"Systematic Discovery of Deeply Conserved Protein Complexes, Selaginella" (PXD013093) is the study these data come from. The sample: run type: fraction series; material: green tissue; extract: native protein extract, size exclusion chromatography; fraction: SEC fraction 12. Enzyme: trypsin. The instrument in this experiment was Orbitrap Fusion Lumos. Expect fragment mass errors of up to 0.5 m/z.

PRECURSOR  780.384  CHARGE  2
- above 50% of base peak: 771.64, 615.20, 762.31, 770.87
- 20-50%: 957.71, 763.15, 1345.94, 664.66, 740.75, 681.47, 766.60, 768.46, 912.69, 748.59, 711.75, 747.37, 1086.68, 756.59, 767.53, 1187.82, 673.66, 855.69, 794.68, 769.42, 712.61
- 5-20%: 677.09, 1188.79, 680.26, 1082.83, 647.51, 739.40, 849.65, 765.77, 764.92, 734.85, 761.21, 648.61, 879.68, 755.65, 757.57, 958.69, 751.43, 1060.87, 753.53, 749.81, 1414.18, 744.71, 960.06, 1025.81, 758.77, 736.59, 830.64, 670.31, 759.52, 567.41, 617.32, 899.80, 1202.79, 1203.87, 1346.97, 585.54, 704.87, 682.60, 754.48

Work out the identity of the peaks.
567.41 y_5 | 681.47 y_6 +N | 794.68 y_7 +L | 957.71 y_8 +Y | 1086.68 y_9 +E | 1187.82 y_10 +T | 1345.94 y_12 +SA | 673.66 y_12^2 | 766.60 b_7 | 879.68 b_8 +L | 585.54 b_6-H2O | 748.59 b_7-H2O | 771.64 precursor-H2O^2 | 682.60 y_6 iso1 | 958.69 y_8 iso1 | 1188.79 y_10 iso1 | 1346.97 y_12 iso1

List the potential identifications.
TLSATEYLNYEGAK
Conf.: 0.99

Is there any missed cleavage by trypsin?
There are none.

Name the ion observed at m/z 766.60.
The signal at m/z 766.60 corresponds to b_7, namely the first 7 residues (TLSATEY), charge 1+.

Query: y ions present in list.
y5, y6, y7, y8, y9, y10 and y12.

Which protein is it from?
methionine--tRNA ligase (SELMODRAFT_164891, D8QRU7), residues 327 to 340; it is shared, with other genes numbering 1.